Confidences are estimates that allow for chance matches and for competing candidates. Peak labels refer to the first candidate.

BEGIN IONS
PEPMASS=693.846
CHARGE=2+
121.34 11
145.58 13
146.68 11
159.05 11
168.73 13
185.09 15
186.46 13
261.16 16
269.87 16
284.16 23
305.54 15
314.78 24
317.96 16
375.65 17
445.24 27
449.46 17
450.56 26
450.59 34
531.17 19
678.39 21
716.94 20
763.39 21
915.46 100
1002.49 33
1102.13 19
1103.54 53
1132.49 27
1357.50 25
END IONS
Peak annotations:
  261.16 y2 +NK
  445.24 y4 +PS
  915.46 y9
  1002.49 y10 +S
  1103.54 y11 +T
  185.09 b2 +SP
  284.16 b3 +V
Potential peptides:
  SPVTSPNGTTPSNK 90%
Molecular formula: C57H95N17O23
Calculated mass: 1385.6787 Da
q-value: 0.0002
Measured neutral mass: 1385.677 Da

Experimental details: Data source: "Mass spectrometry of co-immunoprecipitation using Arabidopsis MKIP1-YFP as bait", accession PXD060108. The specimen is from Arabidopsis thaliana. Sample conditions: strain: Col-0; extract: anti-YFP co-immunoprecipitate. Cleaved with trypsin. Instrument used: Q Exactive. Fragment m/z values are singly charged equivalents where a charge could be assigned, and as recorded otherwise.